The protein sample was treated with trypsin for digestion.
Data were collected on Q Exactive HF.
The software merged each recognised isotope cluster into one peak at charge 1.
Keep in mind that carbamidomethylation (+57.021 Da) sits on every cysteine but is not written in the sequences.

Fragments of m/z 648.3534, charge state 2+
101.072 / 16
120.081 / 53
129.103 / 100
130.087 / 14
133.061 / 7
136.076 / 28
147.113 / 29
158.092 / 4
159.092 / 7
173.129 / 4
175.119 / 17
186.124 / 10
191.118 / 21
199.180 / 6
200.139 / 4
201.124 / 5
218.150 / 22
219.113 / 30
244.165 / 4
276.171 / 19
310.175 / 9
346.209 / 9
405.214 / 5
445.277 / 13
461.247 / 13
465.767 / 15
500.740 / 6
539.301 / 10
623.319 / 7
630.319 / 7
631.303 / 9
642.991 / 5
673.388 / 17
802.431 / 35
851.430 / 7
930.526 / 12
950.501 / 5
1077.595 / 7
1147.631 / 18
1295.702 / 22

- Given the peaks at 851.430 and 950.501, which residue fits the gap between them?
  The separation is 99.071, consistent with valine (V) at residue mass 99.068.

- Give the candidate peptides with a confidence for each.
  FAFKEVEVQAK
Confidence: confident

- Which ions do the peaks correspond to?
  147.11 (y1+); 218.15 (y2+); 346.21 (y3+); 445.28 (y4+); 673.39 (y6+); 802.43 (y7+); 930.53 (y8+); 465.77 (y8++); 1077.60 (y9+); 539.30 (y9++); 219.11 (b2+); 623.32 (b5+); 851.43 (b7+); 950.50 (b8+); 129.10 (y1-H2O+); 130.09 (y1-NH3+); 200.14 (y2-H2O+); 201.12 (y2-NH3+); 191.12 (a2+); 1295.70 (parent+); 276.17 (int(FK)); 405.21 (int(FKE)); 101.07 (Q immonium); 120.08 (F immonium)

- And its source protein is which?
  pre-rRNA 2'-O-ribose RNA methyltransferase FTSJ3 (Ftsj3, Q9DBE9), residues 215 to 225.